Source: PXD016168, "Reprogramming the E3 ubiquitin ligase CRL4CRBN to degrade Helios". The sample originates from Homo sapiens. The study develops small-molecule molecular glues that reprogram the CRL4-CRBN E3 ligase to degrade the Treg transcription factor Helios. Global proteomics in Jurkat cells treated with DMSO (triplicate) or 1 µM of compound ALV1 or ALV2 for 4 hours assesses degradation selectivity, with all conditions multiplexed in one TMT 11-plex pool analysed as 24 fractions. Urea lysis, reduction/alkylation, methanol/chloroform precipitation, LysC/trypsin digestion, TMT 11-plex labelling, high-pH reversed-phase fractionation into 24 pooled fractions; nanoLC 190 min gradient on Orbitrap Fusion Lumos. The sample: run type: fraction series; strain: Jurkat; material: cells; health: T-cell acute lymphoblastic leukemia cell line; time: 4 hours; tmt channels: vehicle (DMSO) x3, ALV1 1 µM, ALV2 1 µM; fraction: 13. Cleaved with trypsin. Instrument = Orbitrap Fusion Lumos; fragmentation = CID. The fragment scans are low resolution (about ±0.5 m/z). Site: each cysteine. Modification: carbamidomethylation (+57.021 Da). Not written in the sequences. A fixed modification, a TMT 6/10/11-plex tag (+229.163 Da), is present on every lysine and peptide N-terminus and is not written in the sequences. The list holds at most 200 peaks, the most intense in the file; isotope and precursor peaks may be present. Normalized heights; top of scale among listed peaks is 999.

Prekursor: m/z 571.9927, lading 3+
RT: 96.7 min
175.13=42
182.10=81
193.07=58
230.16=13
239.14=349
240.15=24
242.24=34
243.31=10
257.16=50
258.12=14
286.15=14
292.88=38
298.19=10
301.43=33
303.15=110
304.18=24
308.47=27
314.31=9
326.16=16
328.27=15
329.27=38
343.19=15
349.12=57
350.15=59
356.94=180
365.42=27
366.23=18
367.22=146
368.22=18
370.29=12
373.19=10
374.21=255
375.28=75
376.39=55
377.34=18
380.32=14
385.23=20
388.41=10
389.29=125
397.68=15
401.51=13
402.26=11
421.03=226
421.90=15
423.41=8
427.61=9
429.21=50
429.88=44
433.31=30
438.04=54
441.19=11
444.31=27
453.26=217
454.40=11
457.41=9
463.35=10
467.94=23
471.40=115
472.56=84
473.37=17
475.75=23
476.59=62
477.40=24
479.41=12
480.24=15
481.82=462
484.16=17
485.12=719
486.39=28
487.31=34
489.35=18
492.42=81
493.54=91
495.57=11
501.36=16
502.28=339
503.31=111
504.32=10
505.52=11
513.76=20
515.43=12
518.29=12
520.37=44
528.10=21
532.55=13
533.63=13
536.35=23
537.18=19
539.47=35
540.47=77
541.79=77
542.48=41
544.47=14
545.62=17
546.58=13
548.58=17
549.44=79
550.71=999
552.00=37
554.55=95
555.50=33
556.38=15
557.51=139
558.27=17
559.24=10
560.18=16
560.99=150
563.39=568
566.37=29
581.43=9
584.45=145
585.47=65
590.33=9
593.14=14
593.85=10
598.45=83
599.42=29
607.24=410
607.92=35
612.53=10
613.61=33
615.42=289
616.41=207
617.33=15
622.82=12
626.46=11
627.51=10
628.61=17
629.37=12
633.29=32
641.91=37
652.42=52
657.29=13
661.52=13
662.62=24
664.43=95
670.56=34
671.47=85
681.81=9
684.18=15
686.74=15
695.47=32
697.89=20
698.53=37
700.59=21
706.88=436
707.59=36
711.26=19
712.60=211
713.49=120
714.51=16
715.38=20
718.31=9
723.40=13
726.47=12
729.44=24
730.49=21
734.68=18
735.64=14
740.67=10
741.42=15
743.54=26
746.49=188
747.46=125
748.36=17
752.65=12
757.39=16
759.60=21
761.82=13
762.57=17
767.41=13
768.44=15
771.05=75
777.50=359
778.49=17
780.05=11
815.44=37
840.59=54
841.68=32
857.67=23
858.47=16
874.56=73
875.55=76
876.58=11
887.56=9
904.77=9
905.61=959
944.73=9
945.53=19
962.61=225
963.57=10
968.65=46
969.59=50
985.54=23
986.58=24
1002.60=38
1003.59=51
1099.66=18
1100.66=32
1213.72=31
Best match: LQIQQQMLQAQR
Confidence: almost certain
PTMs: only the fixed ones; Elemental formula: C70[13C]4H129N22[15N]O21S; Calculated mass: 1712.9559 Da; Error: +0.2 ppm; Share of listed intensity explained: 38%; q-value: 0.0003; Source protein: Trinucleotide repeat-containing gene 6C protein (TNRC6C, Q9HCJ0); Position in protein: 1371-1382; Taxon: Homo sapiens; Measured neutral mass: 1712.956 Da
Explained peaks:
y1 175.13
y2 303.15
y4 502.28
y5 615.42
y6 746.49
y7 874.56
y8 1002.60
b2 471.40
b3 584.45
b4 712.60
b4++ 356.94
b5 840.59
b5++ 421.03
b6 968.65
b6++ 485.12
b7++ 550.71
b8++ 607.24
b10++ 706.88
b2-H2O 453.26
b4-NH3 695.47
b2-H2O isotope 454.40
y4 isotope 503.31
b3 isotope 585.47
b4 isotope 713.49
b5 isotope 841.68